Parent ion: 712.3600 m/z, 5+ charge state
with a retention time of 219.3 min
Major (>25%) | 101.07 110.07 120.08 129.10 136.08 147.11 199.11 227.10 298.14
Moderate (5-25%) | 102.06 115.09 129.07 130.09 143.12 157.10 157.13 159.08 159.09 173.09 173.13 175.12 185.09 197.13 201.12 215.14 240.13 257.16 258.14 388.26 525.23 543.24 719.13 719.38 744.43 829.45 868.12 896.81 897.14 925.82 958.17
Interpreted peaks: 129.10 -> y1-H2O; 147.11 -> y1; 101.07 -> Q immonium; 102.06 -> E immonium; 897.14 -> y23+++; 130.09 -> y1-NH3; 115.09 -> a2; 258.14 -> y2-NH3; 868.12 -> y22+++; 240.13 -> b3; 744.43 -> y6; 388.26 -> y3; 257.16 -> y2-H2O
Best hit: AAPEASGTPSSDAVSRLEEEMRKLQ[Deamidated]ATVQELQK, 40%; or AAPEASGTPSSDAVSRLEEEMRKLQATVQELQK selected as M+1, 10%; or AAPEASGTPSSDAVSRLEEEMRKLQATVQ[Deamidated]ELQK, 10%
Neutral mass: 3556.764 Da

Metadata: Origin (species): Homo sapiens. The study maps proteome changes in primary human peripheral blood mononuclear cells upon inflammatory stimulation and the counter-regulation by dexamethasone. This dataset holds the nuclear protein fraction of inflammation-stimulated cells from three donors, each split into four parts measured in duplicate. Protease used: trypsin. Which fragmentation method? HCD.